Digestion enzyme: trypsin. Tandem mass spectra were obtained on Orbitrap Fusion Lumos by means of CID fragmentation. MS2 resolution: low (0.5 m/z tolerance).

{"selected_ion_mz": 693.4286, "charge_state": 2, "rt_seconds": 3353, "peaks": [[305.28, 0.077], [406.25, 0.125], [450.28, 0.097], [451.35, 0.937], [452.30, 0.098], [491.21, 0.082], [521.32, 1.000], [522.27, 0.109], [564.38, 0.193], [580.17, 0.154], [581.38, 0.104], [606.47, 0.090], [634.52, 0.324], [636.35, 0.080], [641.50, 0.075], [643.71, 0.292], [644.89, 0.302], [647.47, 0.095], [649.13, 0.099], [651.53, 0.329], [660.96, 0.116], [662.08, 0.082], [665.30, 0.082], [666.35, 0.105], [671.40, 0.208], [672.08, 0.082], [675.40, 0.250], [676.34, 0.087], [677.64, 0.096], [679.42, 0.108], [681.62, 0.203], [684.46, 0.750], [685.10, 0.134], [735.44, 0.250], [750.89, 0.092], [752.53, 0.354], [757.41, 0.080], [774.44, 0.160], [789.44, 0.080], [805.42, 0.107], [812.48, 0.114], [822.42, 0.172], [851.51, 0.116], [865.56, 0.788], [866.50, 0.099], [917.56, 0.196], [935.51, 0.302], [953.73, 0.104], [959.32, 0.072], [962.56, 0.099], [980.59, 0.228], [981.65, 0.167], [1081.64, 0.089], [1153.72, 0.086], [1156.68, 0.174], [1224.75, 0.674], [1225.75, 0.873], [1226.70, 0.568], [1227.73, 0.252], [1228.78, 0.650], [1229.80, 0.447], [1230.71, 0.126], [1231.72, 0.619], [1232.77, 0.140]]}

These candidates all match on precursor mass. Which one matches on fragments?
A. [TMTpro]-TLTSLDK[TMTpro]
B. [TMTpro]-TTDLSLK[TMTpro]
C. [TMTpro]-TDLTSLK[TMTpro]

Option C, [TMTpro]-TDLTSLK[TMTpro]. Tally of matched b and y ions: 6 for A, 9 for B and 13 for C.

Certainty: 0.99
Explained peaks: [(406.25, "b(1)"), (451.35, "y(1)"), (452.30, "y(1) 13C"), (521.32, "b(2)"), (522.27, "b(2) 13C"), (564.38, "y(2)"), (606.47, "a(3)"), (634.52, "b(3)"), (651.53, "y(3)"), (684.46, "precursor-H2O++"), (735.44, "b(4)"), (752.53, "y(4)"), (822.42, "b(5)"), (865.56, "y(5)"), (866.50, "y(5) 13C"), (917.56, "b(6)-H2O"), (935.51, "b(6)"), (962.56, "y(6)-H2O"), (980.59, "y(6)"), (981.65, "y(6) 13C")]